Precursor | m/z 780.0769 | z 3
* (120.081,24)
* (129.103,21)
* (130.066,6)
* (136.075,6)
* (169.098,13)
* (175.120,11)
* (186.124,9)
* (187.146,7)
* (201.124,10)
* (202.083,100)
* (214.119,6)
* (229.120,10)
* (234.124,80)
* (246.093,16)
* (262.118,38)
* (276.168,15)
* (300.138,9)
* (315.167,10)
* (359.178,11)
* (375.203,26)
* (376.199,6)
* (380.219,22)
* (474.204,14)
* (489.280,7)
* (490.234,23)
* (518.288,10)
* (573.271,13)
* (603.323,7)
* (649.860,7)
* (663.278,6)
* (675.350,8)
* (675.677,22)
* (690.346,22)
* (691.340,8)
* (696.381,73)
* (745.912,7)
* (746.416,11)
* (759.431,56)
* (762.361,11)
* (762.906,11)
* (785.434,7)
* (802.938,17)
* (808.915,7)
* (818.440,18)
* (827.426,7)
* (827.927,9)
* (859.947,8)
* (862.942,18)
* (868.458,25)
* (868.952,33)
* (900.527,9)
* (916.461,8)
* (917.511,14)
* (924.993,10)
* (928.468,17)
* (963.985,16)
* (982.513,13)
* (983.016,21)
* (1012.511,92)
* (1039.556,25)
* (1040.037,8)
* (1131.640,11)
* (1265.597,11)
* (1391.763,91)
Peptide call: NFLDIMNVPYTIVKGDLETR
Confidence in the match: near certain
Could also be: none
Formula: C105H168N26O32S | Monoisotopic mass: 2337.2039 Da | Mass error: +2.1 ppm | Backbone bonds with an ion: 14 of 19 | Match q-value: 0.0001 | Protein: AAA domain-containing protein (SAMN02745219_02353, A0A1M6IJX8)
Marked peaks: 175.120 y1; 276.168 y2; 518.288 y4; 690.346 y6; 818.440 y7; 917.511 y8; 1131.640 y10; 1391.763 y12; 696.381 y12++; 745.912 y13++; 802.938 y14++; 868.458 y15++; 924.993 y16++; 982.513 y17++; 262.118 b2; 375.203 b3; 490.234 b4; 603.323 b5; 859.947 y15-NH3++; 234.124 a2; 186.124 internal KG; 201.124 internal LD-CO; 214.119 internal NV; 229.120 internal LD; 246.093 internal MN; 359.178 internal IMN; 474.204 internal DIMN; 120.081 Imm-F; 136.075 Imm-Y; 746.416 y13++ M+1; 983.016 y17++ M+1

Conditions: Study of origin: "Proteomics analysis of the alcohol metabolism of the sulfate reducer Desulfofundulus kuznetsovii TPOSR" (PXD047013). The sample comes from Desulfofundulus sp. TPOSR. Sample details: strain: TPOSR (DSM 110707); genome: GCF_011393055.1; material: cells; treatment: lactate (20 mM) as electron donor; time: mid-exponential phase. Digestion: trypsin. Spectra were recorded on Orbitrap Exploris 480 using HCD fragmentation.